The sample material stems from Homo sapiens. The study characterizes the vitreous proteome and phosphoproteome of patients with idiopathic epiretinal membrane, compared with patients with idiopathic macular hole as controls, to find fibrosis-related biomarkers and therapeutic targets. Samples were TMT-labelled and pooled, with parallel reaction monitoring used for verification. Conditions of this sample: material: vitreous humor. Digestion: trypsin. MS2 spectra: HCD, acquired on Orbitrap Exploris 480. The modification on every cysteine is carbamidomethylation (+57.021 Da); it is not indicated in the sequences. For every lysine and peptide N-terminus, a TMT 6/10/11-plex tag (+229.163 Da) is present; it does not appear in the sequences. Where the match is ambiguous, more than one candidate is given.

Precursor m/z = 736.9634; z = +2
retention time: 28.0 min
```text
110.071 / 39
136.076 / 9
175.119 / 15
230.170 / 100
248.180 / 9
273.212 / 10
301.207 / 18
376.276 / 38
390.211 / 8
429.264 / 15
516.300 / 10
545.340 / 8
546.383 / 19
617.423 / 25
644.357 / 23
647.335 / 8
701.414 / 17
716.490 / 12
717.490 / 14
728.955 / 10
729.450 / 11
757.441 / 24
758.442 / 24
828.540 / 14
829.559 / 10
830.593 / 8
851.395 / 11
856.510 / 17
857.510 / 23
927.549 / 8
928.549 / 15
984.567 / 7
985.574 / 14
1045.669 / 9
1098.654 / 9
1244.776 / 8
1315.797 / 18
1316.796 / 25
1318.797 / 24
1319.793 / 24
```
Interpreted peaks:
- 230.170: tag ion
- 376.276: y1
- 617.423: y4
- 757.441: b5
- 644.357: b4
- 546.383: y3
- 301.207: b1
- 856.510: b6
- 429.264: b2
- 716.490: y5
- 729.450: a5
- 273.212: a1
- 829.559: y6
- 516.300: b3
- 927.549: b7
- 984.567: b8
Candidate sequences:
1. AQSQLVAGIK (high, 99%)
Mods: only the fixed ones | Elemental formula: C60[13C]8H119N15[15N]2O18 | Mass error: -0.4 ppm | Backbone bonds with an ion: 9 of 9 | Taxon: Homo sapiens | Precursor neutral mass: 1471.912 Da | Order taken from the database: none